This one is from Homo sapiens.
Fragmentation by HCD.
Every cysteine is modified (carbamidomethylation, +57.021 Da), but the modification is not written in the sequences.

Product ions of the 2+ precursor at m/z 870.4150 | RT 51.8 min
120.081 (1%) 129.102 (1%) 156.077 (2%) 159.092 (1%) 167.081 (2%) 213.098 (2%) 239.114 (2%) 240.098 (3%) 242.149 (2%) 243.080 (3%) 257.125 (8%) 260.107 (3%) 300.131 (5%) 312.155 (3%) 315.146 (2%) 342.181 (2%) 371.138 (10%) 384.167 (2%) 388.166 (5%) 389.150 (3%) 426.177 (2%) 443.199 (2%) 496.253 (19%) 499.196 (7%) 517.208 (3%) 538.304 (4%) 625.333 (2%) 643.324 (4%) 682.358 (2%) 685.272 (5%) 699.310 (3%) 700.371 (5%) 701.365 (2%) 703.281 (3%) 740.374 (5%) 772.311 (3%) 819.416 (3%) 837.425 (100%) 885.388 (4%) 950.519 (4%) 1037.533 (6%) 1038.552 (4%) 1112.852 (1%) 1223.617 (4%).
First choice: EMQQWSIPPFPVSGH
Reliability: 99%
Mods: none
Molecular formula: C80H114N20O22S
Error: +1.0 ppm
Intensity explained: 86%
Backbone bonds with an ion: 11 of 14
Protein match: CCA tRNA nucleotidyltransferase 1, mitochondrial (TRNT1, Q96Q11)
Protein's organism: Homo sapiens
Observed mass: 1738.815 Da
Order taken from the database: E1-Q3, P11-V12
Fragment matches:
120.081 (1%)[immonium F] 129.102 (1%)[?] 156.077 (2%)[y1] 159.092 (1%)[immonium W] 167.081 (2%)[?] 213.098 (2%)[y2] 239.114 (2%)[?] 240.098 (3%)[?] 242.149 (2%)[?] 243.080 (3%)[b2-H2O] 257.125 (8%)[internal QQ] 260.107 (3%)[internal MQ] 300.131 (5%)[y3] 312.155 (3%)[?] 315.146 (2%)[internal QW] 342.181 (2%)[internal PPF] 371.138 (10%)[b3-H2O] 384.167 (2%)[?] 388.166 (5%)[internal MQQ] 389.150 (3%)[b3] 426.177 (2%)[?] 443.199 (2%)[?] 496.253 (19%)[y5] 499.196 (7%)[b4-H2O] 517.208 (3%)[b4] 538.304 (4%)[internal PPFPV] 625.333 (2%)[internal PPFPVS] 643.324 (4%)[y6] 682.358 (2%)[?] 685.272 (5%)[b5-H2O] 699.310 (3%)[?] 700.371 (5%)[?] 701.365 (2%)[?] 703.281 (3%)[b5] 740.374 (5%)[y7] 772.311 (3%)[b6-H2O] 819.416 (3%)[y8-H2O] 837.425 (100%)[y8] 885.388 (4%)[b7-H2O] 950.519 (4%)[y9] 1037.533 (6%)[y10] 1038.552 (4%)[?] 1112.852 (1%)[?] 1223.617 (4%)[y11].